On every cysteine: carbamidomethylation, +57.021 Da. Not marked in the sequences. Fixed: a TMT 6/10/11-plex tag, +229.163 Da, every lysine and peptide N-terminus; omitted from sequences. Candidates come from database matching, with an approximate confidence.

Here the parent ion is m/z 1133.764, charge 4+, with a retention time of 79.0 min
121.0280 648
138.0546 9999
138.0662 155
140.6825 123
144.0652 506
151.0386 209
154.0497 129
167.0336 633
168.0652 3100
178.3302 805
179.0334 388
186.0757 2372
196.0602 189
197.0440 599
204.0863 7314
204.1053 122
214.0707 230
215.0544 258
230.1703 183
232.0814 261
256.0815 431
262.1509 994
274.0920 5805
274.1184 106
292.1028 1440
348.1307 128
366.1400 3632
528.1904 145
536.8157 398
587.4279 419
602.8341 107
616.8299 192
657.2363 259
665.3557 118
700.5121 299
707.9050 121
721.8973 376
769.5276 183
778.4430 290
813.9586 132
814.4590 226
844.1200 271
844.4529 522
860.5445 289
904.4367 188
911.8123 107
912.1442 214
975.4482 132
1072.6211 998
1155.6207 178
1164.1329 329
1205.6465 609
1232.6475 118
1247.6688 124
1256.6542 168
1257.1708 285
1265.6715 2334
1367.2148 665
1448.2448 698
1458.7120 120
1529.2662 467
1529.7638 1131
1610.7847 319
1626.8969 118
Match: KLCPDCPLLAPLN[+2204.7724]DSR
Probability: 0.90
Mods: an N-glycan of composition HexNAc4Hex5NeuAc2 on N13 | Formula: C179[13C]8H309N31[15N]2O90S2 | Share of listed intensity explained: 85% | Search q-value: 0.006 | Protein: Alpha-2-HS-glycoprotein (AHSG, P12763) | Precursor neutral mass: 4531.027 Da
Labelled peaks: 262.1509 is y2 | 587.4279 is b1 | 700.5121 is b2 | 860.5445 is b3 | 1072.6211 is b5 | 536.8157 is b5^2+ | 1232.6475 is b6 | 616.8299 is b6^2+ | 665.3557 is b7^2+ | 721.8973 is b8^2+ | 778.4430 is b9^2+ | 1626.8969 is b10 | 813.9586 is b10^2+ | 138.0546 is HexNAc fragment oxonium | 144.0652 is HexNAc fragment oxonium | 168.0652 is HexNAc-2H2O oxonium | 186.0757 is HexNAc-H2O oxonium | 204.0863 is HexNAc oxonium | 274.0920 is NeuAc-H2O oxonium | 292.1028 is NeuAc oxonium | 366.1400 is HexHexNAc oxonium | 528.1904 is Hex2HexNAc oxonium | 657.2363 is HexHexNAcNeuAc oxonium | 844.1200 is Y1^3+ | 911.8123 is Y2^3+ | 1164.1329 is Y0^2+ | 1265.6715 is Y1^2+ | 1367.2148 is Y2^2+ | 1448.2448 is Y3^2+ | 1529.2662 is Y4^2+ | 230.1703 is cleaved tag | 814.4590 is b10^2+ iso1 | 844.4529 is Y1^3+ iso1 | 912.1442 is Y2^3+ iso1 | 1529.7638 is Y4^2+ iso1

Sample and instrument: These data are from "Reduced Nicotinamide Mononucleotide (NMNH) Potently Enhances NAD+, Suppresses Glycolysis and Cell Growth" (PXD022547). Sample source (organism): Homo sapiens. Sample conditions: material: cultured cells. Digestion enzyme: trypsin. Spectra were recorded on Orbitrap Fusion Lumos using HCD fragmentation.